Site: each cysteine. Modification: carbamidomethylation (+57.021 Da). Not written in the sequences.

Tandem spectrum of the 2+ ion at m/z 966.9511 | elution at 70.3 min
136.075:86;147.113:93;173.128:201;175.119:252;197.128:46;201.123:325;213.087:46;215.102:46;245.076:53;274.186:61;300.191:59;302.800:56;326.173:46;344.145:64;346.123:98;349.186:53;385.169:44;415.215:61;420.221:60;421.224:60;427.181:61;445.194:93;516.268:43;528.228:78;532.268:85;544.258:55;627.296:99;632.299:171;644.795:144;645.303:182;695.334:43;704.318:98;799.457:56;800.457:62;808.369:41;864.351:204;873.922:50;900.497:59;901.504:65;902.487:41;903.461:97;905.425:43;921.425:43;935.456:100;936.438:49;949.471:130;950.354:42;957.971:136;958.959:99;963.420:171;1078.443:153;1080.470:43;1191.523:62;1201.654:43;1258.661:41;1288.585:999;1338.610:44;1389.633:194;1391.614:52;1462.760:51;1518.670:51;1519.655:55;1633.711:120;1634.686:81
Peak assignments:
m/z 175.119: y1 +R
m/z 274.186: y2 +V
m/z 532.268: y4 +EE
m/z 704.318: y6 +GD
m/z 864.351: y7 +C
m/z 963.420: y8 +V
m/z 1078.443: y9 +D
m/z 1191.523: y10 +L
m/z 1288.585: y11 +P
m/z 644.795: y11++
m/z 1389.633: y12 +T
m/z 1518.670: y13 +E
m/z 1633.711: y14 +D
m/z 201.123: b2 +SL
m/z 300.191: b3 +V
m/z 415.215: b4 +D
m/z 544.258: b5 +E
m/z 645.303: b6 +T
m/z 627.296: b6-H2O
m/z 173.128: a2
m/z 516.268: a5
m/z 215.102: VD internal
m/z 245.076: DE internal
m/z 326.173: PLD internal
m/z 344.145: VDE internal
m/z 346.123: DET internal
m/z 445.194: VDET internal
Match: SLVDETPLDVCGDEEVR (99%)
Modifications: only the fixed ones | Elemental formula: C79H129N21O33S | Calculated monoisotopic mass: 1931.8782 Da | Precursor mass error: +4.9 ppm | Matched intensity: 62% | Source protein: Protein phosphatase 1 regulatory subunit 16A (Ppp1r16a, Q923M0) | Residues: 295-311 | Precursor neutral mass: 1931.888 Da | Stretches of unproven order: S1-L2, G12-D13

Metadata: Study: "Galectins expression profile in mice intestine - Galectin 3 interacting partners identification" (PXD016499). Organism of origin: Mus musculus. Sample details: strain: C57BL/6; material: jejunum enterocytes. Proteins were cut into peptides with trypsin. The spectra were recorded with HCD fragmentation.